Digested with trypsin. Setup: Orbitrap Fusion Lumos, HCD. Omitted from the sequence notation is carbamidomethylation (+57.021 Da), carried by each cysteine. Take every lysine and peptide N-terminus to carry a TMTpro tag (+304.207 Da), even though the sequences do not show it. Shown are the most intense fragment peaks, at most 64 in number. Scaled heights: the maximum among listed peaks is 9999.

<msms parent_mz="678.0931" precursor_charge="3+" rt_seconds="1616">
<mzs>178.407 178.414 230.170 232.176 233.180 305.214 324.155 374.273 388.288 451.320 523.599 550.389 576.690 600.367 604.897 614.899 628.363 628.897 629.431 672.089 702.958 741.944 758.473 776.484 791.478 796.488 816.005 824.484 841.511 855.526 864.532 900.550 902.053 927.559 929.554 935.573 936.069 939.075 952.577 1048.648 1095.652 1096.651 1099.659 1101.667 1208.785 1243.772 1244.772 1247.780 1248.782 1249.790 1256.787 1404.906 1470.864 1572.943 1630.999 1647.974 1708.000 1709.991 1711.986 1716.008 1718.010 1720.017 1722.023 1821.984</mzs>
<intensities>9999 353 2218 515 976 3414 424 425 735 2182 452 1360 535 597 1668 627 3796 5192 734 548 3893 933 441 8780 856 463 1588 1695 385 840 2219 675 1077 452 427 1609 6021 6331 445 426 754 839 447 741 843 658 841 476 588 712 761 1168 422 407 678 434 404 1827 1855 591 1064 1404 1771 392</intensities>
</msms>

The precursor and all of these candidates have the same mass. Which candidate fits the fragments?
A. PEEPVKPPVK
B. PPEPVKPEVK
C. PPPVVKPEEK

B
Compare the matched b and y ions: 6 for A, 15 for B and 4 for C.

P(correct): 99%
Peak assignments:
cleaved tag	305.214
internal PEP	324.155
a1	374.273
y1	451.320
y2	550.389
a3	600.367
y5(2+)	604.897
b3	628.363
b6(2+)	628.897
internal PVK	629.431
p-H2O(3+)	672.089
y7(2+)	702.958
b8(2+)	741.944
y4-H2O	758.473
y4	776.484
b9(2+)	791.478
a5	796.488
y9(2+)	816.005
b5	824.484
internal PEPVK	855.526
internal PEPVKP	952.577
y5	1208.785
b6	1256.787
y7	1404.906
y9	1630.999